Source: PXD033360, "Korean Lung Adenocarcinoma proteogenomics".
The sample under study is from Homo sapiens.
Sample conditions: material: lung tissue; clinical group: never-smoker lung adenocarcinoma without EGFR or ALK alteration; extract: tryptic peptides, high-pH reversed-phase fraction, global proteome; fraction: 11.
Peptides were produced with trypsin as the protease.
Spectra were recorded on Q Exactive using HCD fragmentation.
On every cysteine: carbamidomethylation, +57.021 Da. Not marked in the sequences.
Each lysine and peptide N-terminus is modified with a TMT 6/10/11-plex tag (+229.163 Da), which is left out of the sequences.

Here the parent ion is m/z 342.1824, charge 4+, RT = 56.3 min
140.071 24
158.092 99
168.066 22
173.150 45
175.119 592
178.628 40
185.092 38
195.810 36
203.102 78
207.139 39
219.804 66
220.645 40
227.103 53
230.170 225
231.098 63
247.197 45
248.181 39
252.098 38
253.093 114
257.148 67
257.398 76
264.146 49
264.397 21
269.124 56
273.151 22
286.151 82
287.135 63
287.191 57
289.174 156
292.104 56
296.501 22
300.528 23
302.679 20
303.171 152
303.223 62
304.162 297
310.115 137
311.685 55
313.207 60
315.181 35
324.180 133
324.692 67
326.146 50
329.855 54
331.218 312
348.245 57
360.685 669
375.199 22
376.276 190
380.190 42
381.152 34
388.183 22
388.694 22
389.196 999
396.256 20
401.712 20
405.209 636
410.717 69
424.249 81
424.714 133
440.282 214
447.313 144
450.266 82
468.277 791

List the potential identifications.
1. THHDGAITER (prob. 99%)

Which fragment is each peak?
175.119 -> y1, 304.162 -> y2, 405.209 -> y3, 331.218 -> b1, 468.277 -> b2, 303.171 -> b3^2, 360.685 -> b4^2, 389.196 -> b5^2, 424.714 -> b6^2, 158.092 -> y1-NH3, 286.151 -> y2-H2O, 287.135 -> y2-NH3, 388.183 -> y3-NH3, 450.266 -> b2-H2O, 380.190 -> b5-H2O^2, 303.223 -> a1, 440.282 -> a2, 203.102 -> internal TE-CO, 231.098 -> internal TE, 253.093 -> internal HD, 310.115 -> internal HDG, 381.152 -> internal HDGA, 230.170 -> whole tag

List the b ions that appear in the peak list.
b1, b2, b3, b4, b5 and b6.

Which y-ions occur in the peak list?
y1, y2 and y3.

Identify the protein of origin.
Complement factor D (CFD, P00746), residues 183 to 192.

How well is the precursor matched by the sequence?
Calculation gives m/z 342.1823, hence an error of +0.4 ppm.